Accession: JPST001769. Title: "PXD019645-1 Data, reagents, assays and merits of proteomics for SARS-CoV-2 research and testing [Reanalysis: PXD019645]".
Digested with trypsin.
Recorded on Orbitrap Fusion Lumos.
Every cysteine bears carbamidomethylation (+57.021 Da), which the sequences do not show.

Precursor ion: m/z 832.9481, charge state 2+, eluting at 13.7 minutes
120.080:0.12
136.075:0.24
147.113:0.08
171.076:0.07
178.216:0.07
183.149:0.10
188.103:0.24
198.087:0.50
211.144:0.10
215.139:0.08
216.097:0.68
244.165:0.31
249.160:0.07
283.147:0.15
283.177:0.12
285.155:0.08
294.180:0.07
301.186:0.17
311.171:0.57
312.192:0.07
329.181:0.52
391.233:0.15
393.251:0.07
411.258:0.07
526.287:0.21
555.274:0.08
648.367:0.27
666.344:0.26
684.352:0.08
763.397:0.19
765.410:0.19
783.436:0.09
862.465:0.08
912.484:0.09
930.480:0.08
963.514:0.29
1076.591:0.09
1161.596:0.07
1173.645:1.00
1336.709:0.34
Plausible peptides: {"NTIYPLTVDGTVFPK": "99%"}
Cleavages seen: 11 of 14
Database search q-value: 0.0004
Precursor neutral mass: 1663.882 Da
Order taken from the database: N1-T2, G10-V12
Ion assignments:
120.080 Imm-F
136.075 Imm-Y
147.113 y1+
183.149 int. PL-CO
188.103 a2+
198.087 b2-H2O+
211.144 int. PL
215.139 int. TI
216.097 b2+
244.165 y2+
294.180 int. PLT-H2O
301.186 a3+
311.171 b3-H2O+
312.192 int. PLT
329.181 b3+
391.233 y3+
411.258 int. PLTV
526.287 int. PLTVD
648.367 y6+
763.397 y7+
862.465 y8+
963.514 y9+
1076.591 y10+
1173.645 y11+
1336.709 y12+